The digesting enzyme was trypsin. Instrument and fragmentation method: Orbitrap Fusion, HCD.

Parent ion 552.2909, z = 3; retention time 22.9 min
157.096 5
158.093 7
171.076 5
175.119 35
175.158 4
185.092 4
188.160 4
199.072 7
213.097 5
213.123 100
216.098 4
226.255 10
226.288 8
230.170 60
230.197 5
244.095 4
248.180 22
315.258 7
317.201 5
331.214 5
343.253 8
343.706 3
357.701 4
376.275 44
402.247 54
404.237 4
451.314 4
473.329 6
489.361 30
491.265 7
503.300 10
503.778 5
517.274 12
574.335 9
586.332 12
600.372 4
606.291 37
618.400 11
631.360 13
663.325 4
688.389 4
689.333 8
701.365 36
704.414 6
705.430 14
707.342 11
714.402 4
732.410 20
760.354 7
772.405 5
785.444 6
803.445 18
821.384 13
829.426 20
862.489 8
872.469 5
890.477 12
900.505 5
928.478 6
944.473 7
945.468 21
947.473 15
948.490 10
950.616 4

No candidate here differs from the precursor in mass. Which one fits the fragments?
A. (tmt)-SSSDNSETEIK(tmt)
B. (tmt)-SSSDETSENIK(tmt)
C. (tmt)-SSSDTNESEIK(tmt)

Choice C, (tmt)-SSSDTNESEIK(tmt). For the b and y ions, the match counts are 7 for A, 6 for B and 10 for C.

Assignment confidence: near certain, 99%
Matched peaks: 376.28 [y1 +K(tmt)]; 489.36 [y2 +I]; 618.40 [y3 +E]; 705.43 [y4 +S]; 317.20 [b1 +(tmt)-S]; 404.24 [b2 +S]; 491.27 [b3 +S]; 606.29 [b4 +D]; 707.34 [b5 +T]; 821.38 [b6 +N]; 689.33 [b5-H2O]; 230.17 [tag ion]